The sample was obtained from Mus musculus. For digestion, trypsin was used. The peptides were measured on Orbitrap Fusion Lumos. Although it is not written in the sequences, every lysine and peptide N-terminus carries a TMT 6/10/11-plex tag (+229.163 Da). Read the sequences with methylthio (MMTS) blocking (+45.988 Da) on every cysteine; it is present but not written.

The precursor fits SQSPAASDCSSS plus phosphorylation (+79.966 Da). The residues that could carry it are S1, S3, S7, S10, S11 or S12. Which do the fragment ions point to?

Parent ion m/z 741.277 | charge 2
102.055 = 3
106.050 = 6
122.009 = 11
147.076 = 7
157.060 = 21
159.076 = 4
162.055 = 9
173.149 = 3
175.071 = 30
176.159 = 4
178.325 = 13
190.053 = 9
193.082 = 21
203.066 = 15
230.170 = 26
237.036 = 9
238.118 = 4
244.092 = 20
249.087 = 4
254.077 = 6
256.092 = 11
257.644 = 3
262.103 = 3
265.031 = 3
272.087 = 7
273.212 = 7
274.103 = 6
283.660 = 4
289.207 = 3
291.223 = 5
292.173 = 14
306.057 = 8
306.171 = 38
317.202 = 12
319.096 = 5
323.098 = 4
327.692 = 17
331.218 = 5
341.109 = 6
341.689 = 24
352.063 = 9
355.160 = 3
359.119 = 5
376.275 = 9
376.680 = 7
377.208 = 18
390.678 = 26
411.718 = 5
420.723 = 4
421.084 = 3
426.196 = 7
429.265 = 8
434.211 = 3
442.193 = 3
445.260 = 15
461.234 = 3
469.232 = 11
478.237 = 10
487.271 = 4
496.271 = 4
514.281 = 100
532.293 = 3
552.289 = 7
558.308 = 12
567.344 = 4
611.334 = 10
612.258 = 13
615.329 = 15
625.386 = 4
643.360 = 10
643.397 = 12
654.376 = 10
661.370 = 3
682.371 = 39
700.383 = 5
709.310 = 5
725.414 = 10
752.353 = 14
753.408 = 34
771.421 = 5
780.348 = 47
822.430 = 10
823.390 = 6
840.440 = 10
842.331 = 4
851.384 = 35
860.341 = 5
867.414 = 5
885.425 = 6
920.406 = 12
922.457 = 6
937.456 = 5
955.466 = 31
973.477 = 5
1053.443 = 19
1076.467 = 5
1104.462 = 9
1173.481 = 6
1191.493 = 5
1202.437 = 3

S3 is the site: SQS[Phospho]PAASDCSSS. What is seen for b1+ at 317.202 and b2+ at 445.260 fits S3 and does not fit S1. The ion evidence from b3+ at 612.258, b5+ at 780.348 and b6+ at 851.384 matches a modified S3 and not a modification on S7. Placement on S3 fits b5+ at 780.348, b6+ at 851.384 and b8+ at 1053.443; placement on S10 does not.

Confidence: 0.99
Fragment annotation: 106.05 -> y1+; 159.08 -> int. AS; 175.07 -> y2-H2O+; 193.08 -> y2+; 203.07 -> int. SD; 230.17 -> tag ion; 237.04 -> int. CS; 256.09 -> int. ASD-H2O; 262.10 -> y3-H2O+; 265.03 -> int. DC; 274.10 -> int. ASD; 289.21 -> a1+; 317.20 -> b1+; 352.06 -> int. SDC; 442.19 -> int. PAASD; 445.26 -> b2+; 514.28 -> b3-H3PO4+; 611.33 -> b4-H3PO4+; 612.26 -> b3+; 682.37 -> b5-H3PO4+; 709.31 -> b4+; 752.35 -> a5+; 753.41 -> b6-H3PO4+; 780.35 -> b5+; 823.39 -> a6+; 840.44 -> b7-H3PO4+; 851.38 -> b6+; 920.41 -> b7-H2O+; 955.47 -> b8-H3PO4+; 1053.44 -> b8+; 1104.46 -> b9-H3PO4+; 1191.49 -> b10-H3PO4+; 1202.44 -> b9+